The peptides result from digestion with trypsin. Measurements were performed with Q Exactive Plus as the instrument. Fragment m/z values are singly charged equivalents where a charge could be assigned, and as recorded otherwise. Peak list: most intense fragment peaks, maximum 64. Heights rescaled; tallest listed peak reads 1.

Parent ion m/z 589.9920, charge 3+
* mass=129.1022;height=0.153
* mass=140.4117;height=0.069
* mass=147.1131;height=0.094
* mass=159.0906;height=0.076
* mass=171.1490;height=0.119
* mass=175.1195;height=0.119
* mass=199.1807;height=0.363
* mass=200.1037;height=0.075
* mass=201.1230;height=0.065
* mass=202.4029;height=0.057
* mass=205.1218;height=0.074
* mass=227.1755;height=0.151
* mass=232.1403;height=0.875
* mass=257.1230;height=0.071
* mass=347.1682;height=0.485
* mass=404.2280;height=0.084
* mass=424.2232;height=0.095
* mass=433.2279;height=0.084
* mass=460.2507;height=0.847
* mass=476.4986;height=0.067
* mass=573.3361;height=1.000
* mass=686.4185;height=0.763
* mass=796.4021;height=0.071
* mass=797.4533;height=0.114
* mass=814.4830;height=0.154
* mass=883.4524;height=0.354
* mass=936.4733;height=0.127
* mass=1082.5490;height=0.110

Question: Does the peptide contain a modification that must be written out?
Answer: None to report.

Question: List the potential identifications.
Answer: LIGQGVEEGAQLLLDGR
Confidence in the match: 99%
Other contenders: n/a

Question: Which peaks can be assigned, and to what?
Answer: 175.1195 -> y1; 199.1807 -> a2; 200.1037 -> int AQ; 227.1755 -> b2; 232.1403 -> y2; 257.1230 -> int GAQ; 347.1682 -> y3; 460.2507 -> y4; 573.3361 -> y5; 686.4185 -> y6; 797.4533 -> y7-NH3; 814.4830 -> y7; 883.4524 -> b9; 936.4733 -> b10-H2O; 1082.5490 -> b11